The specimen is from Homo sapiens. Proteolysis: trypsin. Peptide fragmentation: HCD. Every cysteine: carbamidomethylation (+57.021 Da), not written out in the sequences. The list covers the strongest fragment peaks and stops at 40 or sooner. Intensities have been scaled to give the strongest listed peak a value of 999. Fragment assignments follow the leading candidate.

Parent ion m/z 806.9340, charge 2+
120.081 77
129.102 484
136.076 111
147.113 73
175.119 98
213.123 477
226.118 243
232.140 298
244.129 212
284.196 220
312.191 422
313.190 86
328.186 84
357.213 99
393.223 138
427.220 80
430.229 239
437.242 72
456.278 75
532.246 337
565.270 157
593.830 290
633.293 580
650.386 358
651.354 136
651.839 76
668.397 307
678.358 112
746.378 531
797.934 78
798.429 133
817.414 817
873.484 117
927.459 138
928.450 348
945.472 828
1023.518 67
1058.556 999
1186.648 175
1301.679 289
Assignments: 175.119 -> y1; 232.140 -> y2; 532.246 -> y5; 633.293 -> y6; 746.378 -> y7; 817.414 -> y8; 945.472 -> y9; 1058.556 -> y10; 1186.648 -> y11; 593.830 -> y11++; 1301.679 -> y12; 213.123 -> b2; 312.191 -> b3; 427.220 -> b4; 668.397 -> b6; 927.459 -> y9-H2O; 928.450 -> y9-NH3; 650.386 -> b6-H2O; 284.196 -> a3; 797.934 -> parent-H2O++; 244.129 -> DK internal; 328.186 -> LVD internal; 357.213 -> DKL internal; 456.278 -> LVDK internal; 798.429 -> parent-H2O++ M+1
Match: (ac)-GLVDKLQALTGNEGR, near certain
Mods: acetylation on the N-terminus | Elemental formula: C68H117N21O24 | Error: -2.8 ppm | Protein's organism: Homo sapiens